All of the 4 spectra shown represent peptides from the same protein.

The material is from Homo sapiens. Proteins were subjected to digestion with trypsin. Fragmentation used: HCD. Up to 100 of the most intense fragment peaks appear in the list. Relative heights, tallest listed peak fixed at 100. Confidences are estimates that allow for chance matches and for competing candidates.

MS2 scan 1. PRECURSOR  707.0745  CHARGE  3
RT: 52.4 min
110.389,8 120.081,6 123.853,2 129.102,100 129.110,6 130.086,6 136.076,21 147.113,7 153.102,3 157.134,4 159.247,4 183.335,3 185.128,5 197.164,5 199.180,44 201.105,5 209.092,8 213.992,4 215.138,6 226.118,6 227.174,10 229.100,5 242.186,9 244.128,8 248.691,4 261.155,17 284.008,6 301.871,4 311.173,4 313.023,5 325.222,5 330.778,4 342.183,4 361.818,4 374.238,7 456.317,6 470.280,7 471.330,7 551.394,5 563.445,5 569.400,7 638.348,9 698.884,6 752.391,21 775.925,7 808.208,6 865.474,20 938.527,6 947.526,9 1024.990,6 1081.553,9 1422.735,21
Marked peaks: 129.102 y1-H2O | 130.086 y1-NH3 | 136.076 imm(Y) | 147.113 y1 | 199.180 a2 | 201.105 PM-CO internal | 215.138 TI internal | 227.174 b2 | 229.100 PM internal | 242.186 LK internal | 244.128 y2-NH3 | 261.155 y2 | 342.183 PML internal | 374.238 y3 | 456.317 b4 | 470.280 IKPM internal | 471.330 KTIK internal | 551.394 b5-H2O | 569.400 b5 | 638.348 y5 | 752.391 y6 | 865.474 y7 | 1081.553 y9 | 1422.735 y12
Candidate sequences:
  LLKTIKPMLTDLNTYLNK (confident)

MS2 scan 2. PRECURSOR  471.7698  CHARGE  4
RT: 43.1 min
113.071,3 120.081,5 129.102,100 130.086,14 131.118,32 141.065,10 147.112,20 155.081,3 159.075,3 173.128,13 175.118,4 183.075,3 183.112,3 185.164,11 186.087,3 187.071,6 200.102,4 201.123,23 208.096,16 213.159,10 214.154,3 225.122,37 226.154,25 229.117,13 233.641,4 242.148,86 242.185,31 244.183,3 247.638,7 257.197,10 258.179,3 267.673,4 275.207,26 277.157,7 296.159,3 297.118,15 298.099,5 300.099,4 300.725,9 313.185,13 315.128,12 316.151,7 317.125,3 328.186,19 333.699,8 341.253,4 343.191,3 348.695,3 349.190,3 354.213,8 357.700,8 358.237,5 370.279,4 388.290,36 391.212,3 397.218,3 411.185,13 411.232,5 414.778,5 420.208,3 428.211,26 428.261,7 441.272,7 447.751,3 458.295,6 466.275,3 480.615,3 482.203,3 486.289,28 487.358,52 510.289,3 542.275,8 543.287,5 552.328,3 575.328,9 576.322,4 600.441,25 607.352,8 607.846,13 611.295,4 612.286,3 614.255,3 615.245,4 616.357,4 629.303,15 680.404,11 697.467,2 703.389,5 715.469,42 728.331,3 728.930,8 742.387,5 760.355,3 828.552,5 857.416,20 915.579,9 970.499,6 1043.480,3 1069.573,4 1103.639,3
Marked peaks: 129.102 y1-H2O | 130.086 y1-NH3 | 147.112 y1 | 159.075 AD-CO internal | 173.128 SL-CO internal | 183.112 SL-H2O internal | 185.164 IV-CO internal | 186.087 QG internal | 187.071 AD internal | 200.102 QA internal | 201.123 SL internal | 213.159 IV internal | 214.154 a2 | 225.122 b2-NH3 | 226.154 PK internal | 229.117 LD internal | 242.148 b2 | 242.185 LK internal | 244.183 y4(2+) | 257.197 y2-H2O | 258.179 y2-NH3 | 275.207 y2 | 296.159 b3-NH3 | 300.725 y5(2+) | 313.185 b3 | 315.128 QAD internal | 316.151 SLD internal | 317.125 QGM internal | 328.186 DIV internal | 341.253 VLK internal | 354.213 PKQ internal | 358.237 y6(2+) | 370.279 y3-H2O | 388.290 y3 | 391.212 b7(2+) | 411.185 b4-NH3 | 411.232 PKQG internal | 414.778 y7(2+) | 428.211 b4 | 441.272 LDIV internal | 458.295 y8(2+) | 486.289 y13(3+) | 487.358 y4 | 542.275 PKQGM internal | 552.328 y10(2+) | 600.441 y5 | 607.352 y11-H2O(2+) | 607.846 y11-NH3(2+) | 616.357 y11(2+) | 629.303 PKQGMS internal | 680.404 y12(2+) | 715.469 y6 | 728.930 y13(2+) | 828.552 y7 | 915.579 y8 | 1103.639 y10
Candidate sequences:
  LQADPKQGMSLDIVLKK (confident)

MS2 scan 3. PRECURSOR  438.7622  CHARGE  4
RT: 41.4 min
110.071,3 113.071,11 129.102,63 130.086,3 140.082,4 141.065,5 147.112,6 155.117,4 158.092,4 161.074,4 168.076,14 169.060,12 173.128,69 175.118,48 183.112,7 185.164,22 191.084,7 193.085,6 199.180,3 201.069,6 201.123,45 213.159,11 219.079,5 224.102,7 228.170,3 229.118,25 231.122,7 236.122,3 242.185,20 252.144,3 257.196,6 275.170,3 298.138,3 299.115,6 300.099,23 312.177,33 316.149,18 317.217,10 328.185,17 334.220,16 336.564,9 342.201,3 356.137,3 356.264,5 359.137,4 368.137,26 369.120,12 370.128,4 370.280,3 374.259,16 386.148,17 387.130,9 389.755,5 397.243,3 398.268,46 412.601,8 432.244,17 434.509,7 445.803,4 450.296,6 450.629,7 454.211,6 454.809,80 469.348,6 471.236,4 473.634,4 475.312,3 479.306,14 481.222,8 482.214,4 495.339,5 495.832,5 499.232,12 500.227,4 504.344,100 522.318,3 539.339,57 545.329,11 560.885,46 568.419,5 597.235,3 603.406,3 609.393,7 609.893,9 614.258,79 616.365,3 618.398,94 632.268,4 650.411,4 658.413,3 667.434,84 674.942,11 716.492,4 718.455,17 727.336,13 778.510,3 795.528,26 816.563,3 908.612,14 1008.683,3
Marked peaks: 110.071 imm(H) | 158.092 a2 | 168.076 b2-H2O | 169.060 b2-NH3 | 173.128 SL-CO internal | 175.118 y1 | 183.112 SL-H2O internal | 185.164 IV-CO internal | 191.084 MS-CO internal | 201.069 MS-H2O internal | 201.123 SL internal | 213.159 IV internal | 219.079 MS internal | 228.170 KV internal | 229.118 LD internal | 242.185 LK internal | 257.196 KK internal | 298.138 SLD-H2O internal | 299.115 b3-H2O | 300.099 b3-NH3 | 312.177 y2 | 316.149 SLD internal | 328.185 DIV internal | 334.220 y5(2+) | 336.564 y8(3+) | 342.201 LDI internal | 356.264 KKV internal | 370.280 LKK internal | 374.259 y9(3+) | 386.148 b4-H2O | 387.130 b4-NH3 | 389.755 y6-NH3(2+) | 398.268 y6(2+) | 412.601 y10(3+) | 434.509 parent-NH3(4+) | 450.296 y11(3+) | 450.629 y11(3+) M+1 | 454.809 y7(2+) | 469.348 VLKK internal | 479.306 y12(3+) | 495.832 y8-NH3(2+) | 499.232 b5-H2O | 504.344 y8(2+) | 522.318 y4-NH3 | 539.339 y4 | 560.885 y9(2+) | 609.393 y10-H2O(2+) | 609.893 y10-H2O(2+) M+1 | 614.258 b6-H2O | 618.398 y10(2+) | 632.268 b6 | 650.411 y5-NH3 | 667.434 y5 | 674.942 y11(2+) | 718.455 y12(2+) | 727.336 b7-H2O | 795.528 y6 | 908.612 y7
Candidate sequences:
  QGMSLDIVLKKVKHR (confident)

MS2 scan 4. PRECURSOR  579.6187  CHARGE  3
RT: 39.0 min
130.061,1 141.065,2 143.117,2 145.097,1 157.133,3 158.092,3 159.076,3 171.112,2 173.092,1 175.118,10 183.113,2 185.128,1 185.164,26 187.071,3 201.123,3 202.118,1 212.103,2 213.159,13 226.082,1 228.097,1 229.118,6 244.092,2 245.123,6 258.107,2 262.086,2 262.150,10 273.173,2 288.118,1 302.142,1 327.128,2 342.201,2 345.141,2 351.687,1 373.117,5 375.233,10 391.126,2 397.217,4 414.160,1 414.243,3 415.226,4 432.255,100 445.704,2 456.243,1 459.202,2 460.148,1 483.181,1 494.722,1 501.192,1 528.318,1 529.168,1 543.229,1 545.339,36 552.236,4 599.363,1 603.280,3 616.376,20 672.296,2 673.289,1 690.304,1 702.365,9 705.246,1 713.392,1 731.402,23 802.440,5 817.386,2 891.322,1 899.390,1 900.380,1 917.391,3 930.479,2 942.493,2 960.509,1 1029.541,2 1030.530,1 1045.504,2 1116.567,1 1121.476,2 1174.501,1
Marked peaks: 141.065 GT-H2O internal | 143.117 LG-CO internal | 145.097 TA-CO internal | 157.133 AL-CO internal | 158.092 y1-NH3 | 159.076 GT internal | 171.112 LG internal | 173.092 TA internal | 175.118 y1 | 183.113 LS-H2O internal | 185.128 AL internal | 185.164 a2 | 187.071 AD internal | 201.123 LS internal | 213.159 b2 | 226.082 EN-H2O internal | 229.118 VE internal | 244.092 EN internal | 245.123 y2-NH3 | 258.107 ADA internal | 262.086 NM[Oxidation] internal | 262.150 y2 | 273.173 y5(2+) | 288.118 TAD internal | 342.201 b3 | 345.141 GTAD internal | 373.117 ENM[Oxidation]-H2O internal | 375.233 y3 | 391.126 ENM[Oxidation] internal | 414.243 y4-H2O | 415.226 y4-NH3 | 432.255 y4 | 456.243 b4 | 528.318 y5-NH3 | 545.339 y5 | 603.280 b5 | 616.376 y6 | 672.296 b6-H2O | 673.289 b6-NH3 | 690.304 b6 | 713.392 y7-H2O | 731.402 y7 | 802.440 y8 | 942.493 y10-H2O | 960.509 y10 | 1116.567 y12-H2O | 1121.476 b11 | 1174.501 b12-H2O
Candidate sequences:
  LVENM[Oxidation]SSGTADALGLSR (confident)

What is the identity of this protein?
PRKCA-binding protein (PICK1, Q9NRD5).

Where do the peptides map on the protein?
LQADPKQGMSLDIVLKK (104-120), QGMSLDIVLKKVKHR (110-124), LVENMSSGTADALGLSR (125-141), LLKTIKPMLTDLNTYLNK (224-241).

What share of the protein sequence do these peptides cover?
56 of the 415 residues, or 13%.